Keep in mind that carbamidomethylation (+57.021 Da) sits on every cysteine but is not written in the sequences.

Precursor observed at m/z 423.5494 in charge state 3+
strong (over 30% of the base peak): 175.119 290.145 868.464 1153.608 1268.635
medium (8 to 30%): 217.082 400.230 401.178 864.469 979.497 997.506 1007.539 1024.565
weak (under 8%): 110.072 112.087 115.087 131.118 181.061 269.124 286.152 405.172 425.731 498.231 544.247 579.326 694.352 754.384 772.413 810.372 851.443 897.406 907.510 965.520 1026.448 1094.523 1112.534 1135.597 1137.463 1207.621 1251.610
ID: DERPPLRDDR, probability 99%
Formula: C51H85N19O19; Error: -0.4 ppm; Bond coverage: 7 of 9; Measured neutral mass: 1267.626 Da; Residues whose order the peaks leave open: P5-R7
Fragment matches: 112.09 is imm(R-NH3), 175.12 is y1, 217.08 is a2, 286.15 is internal ER, 290.15 is y2, 401.18 is b3, 405.17 is y3, 425.73 is y7-H2O^2, 498.23 is b4, 544.25 is y4-NH3, 579.33 is internal PPLRD, 694.35 is internal PPLRDD, 754.38 is y6-NH3, 851.44 is y7-NH3, 864.47 is b7, 868.46 is y7, 979.50 is b8, 1007.54 is y8-NH3, 1024.57 is y8, 1094.52 is b9, 1135.60 is y9-H2O, 1153.61 is y9, 1268.64 is p

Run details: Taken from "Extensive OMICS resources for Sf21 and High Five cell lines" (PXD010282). Organisms in this study: Spodoptera frugiperda and Trichoplusia ni. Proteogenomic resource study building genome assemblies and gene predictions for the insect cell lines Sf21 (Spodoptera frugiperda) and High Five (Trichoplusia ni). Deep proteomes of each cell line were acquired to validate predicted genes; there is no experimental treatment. Sample details: strain: Sf21; material: cells; extract: tryptic peptides, high pH reversed-phase prefractionated; method: MaxQuant Andromeda peak list, HCD FTMS. The digestion used trypsin. The peak lists were processed by MaxQuant, which moves fragments of known charge to their 1+ m/z.